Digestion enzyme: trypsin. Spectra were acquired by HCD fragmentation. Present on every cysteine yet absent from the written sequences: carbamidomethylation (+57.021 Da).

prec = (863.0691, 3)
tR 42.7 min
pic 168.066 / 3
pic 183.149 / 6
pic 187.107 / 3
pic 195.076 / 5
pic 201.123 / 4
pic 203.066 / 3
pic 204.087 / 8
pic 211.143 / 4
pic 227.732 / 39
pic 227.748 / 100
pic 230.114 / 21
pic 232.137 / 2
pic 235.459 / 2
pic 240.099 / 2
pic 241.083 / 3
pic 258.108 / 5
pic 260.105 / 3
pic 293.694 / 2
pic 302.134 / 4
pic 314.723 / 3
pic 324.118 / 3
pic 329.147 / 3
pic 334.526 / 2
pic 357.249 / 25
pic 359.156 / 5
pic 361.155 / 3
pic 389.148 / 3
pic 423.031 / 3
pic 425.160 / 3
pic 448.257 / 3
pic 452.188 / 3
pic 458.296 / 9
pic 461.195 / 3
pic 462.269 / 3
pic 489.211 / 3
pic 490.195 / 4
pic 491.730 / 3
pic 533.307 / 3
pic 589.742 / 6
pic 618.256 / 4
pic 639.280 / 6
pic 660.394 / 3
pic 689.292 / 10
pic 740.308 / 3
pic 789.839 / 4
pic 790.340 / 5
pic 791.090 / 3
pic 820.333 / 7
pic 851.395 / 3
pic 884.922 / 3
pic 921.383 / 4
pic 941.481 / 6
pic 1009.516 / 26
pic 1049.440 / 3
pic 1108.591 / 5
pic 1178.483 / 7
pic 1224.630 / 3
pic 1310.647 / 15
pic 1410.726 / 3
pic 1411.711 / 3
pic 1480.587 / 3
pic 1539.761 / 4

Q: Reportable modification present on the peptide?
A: None.

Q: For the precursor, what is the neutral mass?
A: 2586.185 Da, from (m/z − 1.00728) × 3.

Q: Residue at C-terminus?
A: Lysine, symbol K.

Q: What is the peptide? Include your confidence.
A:
1) TQMQEAMTQEVSDVFSDTTTPIK [99%]

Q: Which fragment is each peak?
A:
mz,ion
357.249,y3
458.296,y4
660.394,y6
1009.516,y9
1108.591,y10
1310.647,y12
230.114,b2
361.155,b3
489.211,b4
618.256,b5
689.292,b6
820.333,b7
921.383,b8
1049.440,b9
1178.483,b10
302.134,internal VSD
329.147,internal QEA
359.156,internal TQE
389.148,internal MQE
490.195,internal MTQE

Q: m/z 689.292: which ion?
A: What appears at m/z 689.292 is b6, namely the first 6 residues (TQMQEA), charge 1+.